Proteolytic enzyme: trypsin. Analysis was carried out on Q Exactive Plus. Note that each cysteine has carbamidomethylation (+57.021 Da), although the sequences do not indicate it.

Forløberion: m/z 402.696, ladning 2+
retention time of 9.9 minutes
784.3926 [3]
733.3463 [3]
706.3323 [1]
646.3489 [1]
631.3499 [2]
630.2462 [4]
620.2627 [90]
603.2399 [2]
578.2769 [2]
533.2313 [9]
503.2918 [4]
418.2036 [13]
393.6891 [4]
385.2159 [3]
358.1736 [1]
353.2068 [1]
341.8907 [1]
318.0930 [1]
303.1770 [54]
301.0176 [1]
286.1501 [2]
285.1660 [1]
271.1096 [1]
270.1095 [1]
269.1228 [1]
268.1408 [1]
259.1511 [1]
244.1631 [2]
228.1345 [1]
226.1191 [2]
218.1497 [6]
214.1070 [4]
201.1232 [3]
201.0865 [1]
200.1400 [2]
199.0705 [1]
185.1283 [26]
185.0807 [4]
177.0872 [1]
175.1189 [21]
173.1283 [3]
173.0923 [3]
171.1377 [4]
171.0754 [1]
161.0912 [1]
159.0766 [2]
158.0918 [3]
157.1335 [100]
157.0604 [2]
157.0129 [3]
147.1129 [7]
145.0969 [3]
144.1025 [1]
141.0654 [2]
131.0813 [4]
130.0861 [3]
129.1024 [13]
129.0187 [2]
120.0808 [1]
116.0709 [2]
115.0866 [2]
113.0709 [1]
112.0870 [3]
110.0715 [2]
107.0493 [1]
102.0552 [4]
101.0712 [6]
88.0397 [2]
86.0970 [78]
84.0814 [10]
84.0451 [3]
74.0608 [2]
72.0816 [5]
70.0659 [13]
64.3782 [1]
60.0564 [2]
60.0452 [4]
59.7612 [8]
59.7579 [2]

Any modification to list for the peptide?
No.

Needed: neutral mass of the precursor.
From (m/z − 1.00728) × 2 we get 803.377 Da.

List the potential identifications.
ALSDDQR
ID confidence: 99%
Close rivals: n/a

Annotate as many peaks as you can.
y1 +R at 175.1189; y2 +Q at 303.1770; y3 +D at 418.2036; y4 +D at 533.2313; y5 +S at 620.2627; y6 +L at 733.3463; b2 +AL at 185.1283; y1-NH3 at 158.0918; y2-H2O at 285.1660; y2-NH3 at 286.1501; y5-NH3 at 603.2399; y6-H2O++ at 358.1736; a2 at 157.1335; a3 at 244.1631; precursor-H2O++ at 393.6891; LS-CO internal at 173.1283; LS internal at 201.1232; SDD internal at 318.0930; Imm-S at 60.0452; Imm-Q-NH3 at 84.0451; Imm-L/I at 86.0970; Imm-D at 88.0397; Imm-Q at 101.0712; Imm-R-NH3 at 112.0870

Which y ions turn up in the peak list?
y1, y2, y3, y4, y5 and y6.